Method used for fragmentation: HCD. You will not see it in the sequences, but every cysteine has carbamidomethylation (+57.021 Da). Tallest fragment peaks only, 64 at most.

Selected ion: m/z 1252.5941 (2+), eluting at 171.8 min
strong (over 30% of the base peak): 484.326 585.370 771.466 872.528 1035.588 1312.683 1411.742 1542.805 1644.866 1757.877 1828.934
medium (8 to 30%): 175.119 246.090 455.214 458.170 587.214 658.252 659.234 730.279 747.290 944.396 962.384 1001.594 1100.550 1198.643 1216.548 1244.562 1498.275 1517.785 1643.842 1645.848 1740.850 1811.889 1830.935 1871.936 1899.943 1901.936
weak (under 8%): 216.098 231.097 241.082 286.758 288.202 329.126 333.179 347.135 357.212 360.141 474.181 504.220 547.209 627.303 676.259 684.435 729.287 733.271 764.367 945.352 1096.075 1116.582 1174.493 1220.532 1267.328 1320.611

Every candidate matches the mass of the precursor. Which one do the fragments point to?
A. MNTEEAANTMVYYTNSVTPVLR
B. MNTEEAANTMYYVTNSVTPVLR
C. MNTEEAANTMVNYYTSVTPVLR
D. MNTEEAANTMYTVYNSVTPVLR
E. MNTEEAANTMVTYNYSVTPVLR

Candidate C, MNTEEAANTMVNYYTSVTPVLR. How many b and y ions match? 18 for A, 17 for B, 21 for C, 17 for D and 18 for E.

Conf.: 0.99
Peak assignments:
ion	m/z
y4	484.326
y11	1312.683
y5	585.370
y12	1411.742
y9	1035.588
y13	1542.805
y15	1757.877
y8	872.528
y16	1828.934
y7	771.466
y14	1643.842
y10	1198.643
b7-NH3	730.279
y17	1899.943
y1	175.119
b7	747.290
b2	246.090
b5-H2O	587.214
b4-H2O	458.170
b6-NH3	659.234
b6-H2O	658.252
b9	962.384
y15-NH3	1740.850
b9-H2O	944.396
y16-NH3	1811.889
b6	676.259
b7-H2O	729.287
b11-H2O	1174.493
y2	288.202
y6	684.435
NTEE internal	474.181
NT internal	216.098
TE internal	231.097
b9-NH3	945.352
TEE internal	360.141
b3	347.135
b3-H2O	329.126